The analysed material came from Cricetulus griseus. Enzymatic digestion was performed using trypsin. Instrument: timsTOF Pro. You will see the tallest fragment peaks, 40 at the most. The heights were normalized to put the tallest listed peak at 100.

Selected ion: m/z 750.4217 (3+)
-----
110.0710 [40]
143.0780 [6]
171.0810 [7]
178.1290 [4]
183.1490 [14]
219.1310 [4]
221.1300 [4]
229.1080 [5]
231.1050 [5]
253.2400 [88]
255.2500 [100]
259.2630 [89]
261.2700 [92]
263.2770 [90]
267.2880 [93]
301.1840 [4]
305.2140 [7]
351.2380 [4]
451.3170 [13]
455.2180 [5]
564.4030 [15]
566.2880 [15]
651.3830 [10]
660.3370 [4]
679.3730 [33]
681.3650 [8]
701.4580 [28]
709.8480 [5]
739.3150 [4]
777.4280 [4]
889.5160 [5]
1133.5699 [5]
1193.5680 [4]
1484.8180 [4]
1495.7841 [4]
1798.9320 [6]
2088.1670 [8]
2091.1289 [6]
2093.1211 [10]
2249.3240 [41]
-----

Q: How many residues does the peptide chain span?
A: 14 residues.

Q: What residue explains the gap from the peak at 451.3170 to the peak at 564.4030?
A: Taking the difference yields 113.0860, in agreement with leucine or isoleucine (L/I), residue mass 113.0841.

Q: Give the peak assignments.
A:
mz,ion
451.3170,y1
564.4030,y2
701.4580,y3
351.2380,y3++
566.2880,b2
679.3730,b3
889.5160,b5
1133.5699,b7
1798.9320,b13
777.4280,y11-NH3++
651.3830,a3
110.0710,immonium H
305.2140,intact tag

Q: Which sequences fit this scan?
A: [TMTpro]-C[Carbamidomethyl]TLPIDESNTIHLK[TMTpro] (near certain)

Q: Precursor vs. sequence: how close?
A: The computed m/z is 750.4200; the error is therefore +2.2 ppm.

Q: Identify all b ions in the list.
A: b2, b3, b5, b7 and b13.

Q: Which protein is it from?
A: GATOR complex protein NPRL2 isoform X1 (Nprl2, A0A9J7GZ32), residues 169 to 182.

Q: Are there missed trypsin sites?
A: No, none.